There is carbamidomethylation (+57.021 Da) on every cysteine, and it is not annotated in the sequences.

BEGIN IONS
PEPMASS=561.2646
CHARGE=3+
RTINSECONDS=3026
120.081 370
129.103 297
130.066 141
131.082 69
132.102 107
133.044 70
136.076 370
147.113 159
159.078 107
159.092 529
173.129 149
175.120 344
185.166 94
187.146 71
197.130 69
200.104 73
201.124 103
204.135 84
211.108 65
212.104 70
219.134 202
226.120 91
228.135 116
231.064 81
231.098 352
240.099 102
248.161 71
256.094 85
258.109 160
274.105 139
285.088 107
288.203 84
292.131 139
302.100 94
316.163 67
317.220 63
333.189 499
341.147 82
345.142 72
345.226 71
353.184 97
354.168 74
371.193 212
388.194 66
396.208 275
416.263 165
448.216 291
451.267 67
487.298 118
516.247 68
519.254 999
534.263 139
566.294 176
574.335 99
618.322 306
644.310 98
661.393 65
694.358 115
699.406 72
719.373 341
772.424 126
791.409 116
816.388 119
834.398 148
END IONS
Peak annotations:
m/z 175.120: y(1)
m/z 333.189: y(3)
m/z 448.216: y(4)
m/z 519.254: y(5)
m/z 618.322: y(6)
m/z 719.373: y(7)
m/z 834.398: y(8)
m/z 258.109: b(2)
m/z 371.193: b(3)
m/z 534.263: b(4)
m/z 316.163: y(3)-NH3
m/z 816.388: y(8)-H2O
m/z 240.099: b(2)-H2O
m/z 353.184: b(3)-H2O
m/z 354.168: b(3)-NH3
m/z 516.247: b(4)-H2O
m/z 644.310: b(5)-H2O
m/z 131.082: internal SA-CO
m/z 159.078: internal SA
m/z 173.129: internal TV-CO
m/z 201.124: internal TV
m/z 256.094: internal ADS-H2O
m/z 274.105: internal ADS
m/z 292.131: internal YQ
m/z 345.142: internal ADSA
m/z 136.076: imm Y
m/z 159.092: imm W
ID: QELYQWDTVADSAR (confidence 99%)
Modified residues: none | Calculated mass: 1680.7744 Da | Mass error: -1.4 ppm | Bonds covered: 10 of 13 | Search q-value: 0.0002

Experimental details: Conditions of this sample: organism: Arabidopsis thaliana; strain: Columbia; material: submerged culture medium; genotype: wild type; medium: B5 liquid medium with 1% sucrose; extract: Lys-C/trypsin digest. Digest: trypsin. Fragment spectra were generated by HCD and measured on Q Exactive.